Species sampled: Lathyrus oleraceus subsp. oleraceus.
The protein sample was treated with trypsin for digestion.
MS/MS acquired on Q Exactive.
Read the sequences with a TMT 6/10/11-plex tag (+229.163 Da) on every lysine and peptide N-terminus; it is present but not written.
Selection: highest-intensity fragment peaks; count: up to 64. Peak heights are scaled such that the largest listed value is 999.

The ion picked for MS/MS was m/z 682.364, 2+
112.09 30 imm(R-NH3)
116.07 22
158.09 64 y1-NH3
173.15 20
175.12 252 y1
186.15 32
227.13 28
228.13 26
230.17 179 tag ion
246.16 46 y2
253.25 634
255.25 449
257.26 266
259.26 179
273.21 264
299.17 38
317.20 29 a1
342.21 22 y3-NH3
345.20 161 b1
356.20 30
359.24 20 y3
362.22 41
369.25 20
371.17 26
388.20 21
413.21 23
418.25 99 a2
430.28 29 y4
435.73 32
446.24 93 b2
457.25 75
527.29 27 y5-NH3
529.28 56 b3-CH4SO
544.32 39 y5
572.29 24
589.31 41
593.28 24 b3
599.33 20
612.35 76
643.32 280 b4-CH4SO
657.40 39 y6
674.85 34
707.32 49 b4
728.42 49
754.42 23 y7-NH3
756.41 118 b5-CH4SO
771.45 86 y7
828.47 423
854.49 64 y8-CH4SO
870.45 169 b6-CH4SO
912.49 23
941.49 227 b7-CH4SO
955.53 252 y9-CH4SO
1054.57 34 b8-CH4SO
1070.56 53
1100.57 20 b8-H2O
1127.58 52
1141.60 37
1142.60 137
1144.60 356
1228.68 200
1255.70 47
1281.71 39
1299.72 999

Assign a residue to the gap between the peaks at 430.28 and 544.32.
Spacing 114.04 -> asparagine (N), residue mass 114.04.

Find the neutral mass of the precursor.
1362.713 Da = 2 × (m/z − 1.00728).

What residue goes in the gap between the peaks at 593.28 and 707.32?
Delta = 114.04; match: asparagine (N) (residue mass 114.04).

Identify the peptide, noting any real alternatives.
DTM[+15.9949]NINALAR
Posterior probability: 99%
Other possibilities: none

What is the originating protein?
Lipoxygenase (KIW84_045830, A0A9D4XK01, Pisum sativum), residues 589 to 598; number of other genes with the same peptide: 8.

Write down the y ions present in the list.
y1, y2, y3, y4, y5, y6 and y7.

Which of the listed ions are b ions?
b1, b2, b3 and b4.